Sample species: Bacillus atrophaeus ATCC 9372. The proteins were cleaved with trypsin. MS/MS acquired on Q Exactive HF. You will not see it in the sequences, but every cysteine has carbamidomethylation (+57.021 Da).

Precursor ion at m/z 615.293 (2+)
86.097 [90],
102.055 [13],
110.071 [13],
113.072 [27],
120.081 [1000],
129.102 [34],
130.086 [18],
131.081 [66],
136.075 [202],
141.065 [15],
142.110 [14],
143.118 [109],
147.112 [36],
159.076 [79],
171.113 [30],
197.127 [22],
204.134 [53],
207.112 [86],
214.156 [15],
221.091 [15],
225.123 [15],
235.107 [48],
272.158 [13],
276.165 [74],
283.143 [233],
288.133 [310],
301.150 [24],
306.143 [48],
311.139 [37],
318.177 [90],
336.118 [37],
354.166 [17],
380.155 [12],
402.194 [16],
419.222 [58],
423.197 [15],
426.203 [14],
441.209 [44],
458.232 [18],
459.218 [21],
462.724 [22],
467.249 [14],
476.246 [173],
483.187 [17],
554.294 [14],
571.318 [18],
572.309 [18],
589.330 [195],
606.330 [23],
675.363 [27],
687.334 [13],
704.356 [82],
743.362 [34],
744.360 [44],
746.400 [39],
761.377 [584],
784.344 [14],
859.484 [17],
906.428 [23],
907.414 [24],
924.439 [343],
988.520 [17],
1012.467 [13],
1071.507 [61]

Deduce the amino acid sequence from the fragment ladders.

Since the precursor at m/z 615.293 has charge 2+, its neutral mass is 1228.571 Da.

y series, C-terminal residue first, counted from water plus a proton (19.018):
y1 147.112: +128.094 = K
y2 204.134: +57.022 = G
y3 318.177: +114.043 = N
y4 419.222: +101.045 = T
y5 476.246: +57.024 = G
y6 589.330: +113.084 = L/I
y7 704.356: +115.026 = D
y8 761.377: +57.021 = G
y9 924.439: +163.062 = Y
y10 1071.507: +147.068 = F
Beyond the last y ion, up to the whole peptide (MH+): 158.07 = a gap (could be A + S, or G + T, in either order)

Reading the b ions from the N-terminus, with a proton (1.007) as the start:
b2 159.076: +158.069 = a gap (could be A + S, or G + T, in either order)
b3 306.143: +147.067 = F

These singly charged ions give only part of the sequence: [158.069 Da]FYGDLGTNGK. L stands for leucine or isoleucine, which have the same mass.

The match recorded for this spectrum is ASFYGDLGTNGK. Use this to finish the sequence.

158.069 = AS (calculated 158.069)
Total: 1228.572 Da calculated, 1228.571 Da from the precursor.

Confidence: 99%
Explained peaks: 86.097 [immonium L/I], 120.081 [immonium F], 129.102 [y1-H2O], 130.086 [y1-NH3], 131.081 [a2], 136.075 [immonium Y], 141.065 [b2-H2O], 143.118 [internal LG-CO], 147.112 [y1], 159.076 [b2], 171.113 [internal LG], 204.134 [y2], 207.112 [internal SF-CO], 221.091 [internal YG], 235.107 [internal SF], 272.158 [internal LGT], 283.143 [internal FY-CO], 288.133 [b3-H2O], 301.150 [y3-NH3], 306.143 [b3], 311.139 [internal FY], 318.177 [y3], 336.118 [internal YGD], 402.194 [y4-NH3], 419.222 [y4], 458.232 [y5-H2O], 459.218 [y5-NH3], 462.724 [y9++], 476.246 [y5], 483.187 [internal FYGD], 571.318 [y6-H2O], 589.330 [y6], 687.334 [y7-NH3], 704.356 [y7], 743.362 [y8-H2O], 761.377 [y8], 906.428 [y9-H2O], 907.414 [y9-NH3], 924.439 [y9], 1071.507 [y10]